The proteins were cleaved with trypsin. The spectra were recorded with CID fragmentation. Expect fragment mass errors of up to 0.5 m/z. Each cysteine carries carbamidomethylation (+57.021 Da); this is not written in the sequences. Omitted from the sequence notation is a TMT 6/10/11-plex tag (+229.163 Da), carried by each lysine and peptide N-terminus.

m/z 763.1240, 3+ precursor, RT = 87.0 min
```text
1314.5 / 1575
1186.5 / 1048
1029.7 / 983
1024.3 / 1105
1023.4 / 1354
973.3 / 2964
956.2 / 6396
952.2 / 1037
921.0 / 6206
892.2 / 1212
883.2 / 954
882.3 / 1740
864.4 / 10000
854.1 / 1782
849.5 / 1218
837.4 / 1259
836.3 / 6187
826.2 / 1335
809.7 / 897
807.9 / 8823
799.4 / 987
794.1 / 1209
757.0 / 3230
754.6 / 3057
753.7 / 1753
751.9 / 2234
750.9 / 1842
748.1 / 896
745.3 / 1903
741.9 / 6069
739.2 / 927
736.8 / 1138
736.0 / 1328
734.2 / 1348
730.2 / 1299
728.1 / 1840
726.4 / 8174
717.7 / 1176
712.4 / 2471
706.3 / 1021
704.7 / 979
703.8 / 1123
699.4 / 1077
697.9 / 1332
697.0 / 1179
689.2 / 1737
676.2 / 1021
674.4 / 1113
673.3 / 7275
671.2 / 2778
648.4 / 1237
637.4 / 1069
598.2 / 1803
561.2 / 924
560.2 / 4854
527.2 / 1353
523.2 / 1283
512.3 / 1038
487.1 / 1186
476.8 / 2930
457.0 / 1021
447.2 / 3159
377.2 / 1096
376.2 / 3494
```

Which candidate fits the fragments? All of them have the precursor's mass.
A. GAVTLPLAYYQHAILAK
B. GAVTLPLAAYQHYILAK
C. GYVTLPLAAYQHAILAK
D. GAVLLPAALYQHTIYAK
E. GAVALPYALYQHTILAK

Candidate B.

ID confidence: 99%
Peak identities: 376.2 y1+, 447.2 y2+, 560.2 y3+, 673.3 y4+, 836.3 y5+, 973.3 y6+, 487.1 y6++, 703.8 y10++, 457.0 b3+, 671.2 b5+, 476.8 b8++, 512.3 b9++, 1186.5 b10+, 726.4 b12++, 807.9 b13++, 864.4 b14++, 921.0 b15++, 956.2 b16++, 757.0 p-H2O+++, 377.2 y1+ 13C, 561.2 y3+ 13C, 674.4 y4+ 13C, 837.4 y5+ 13C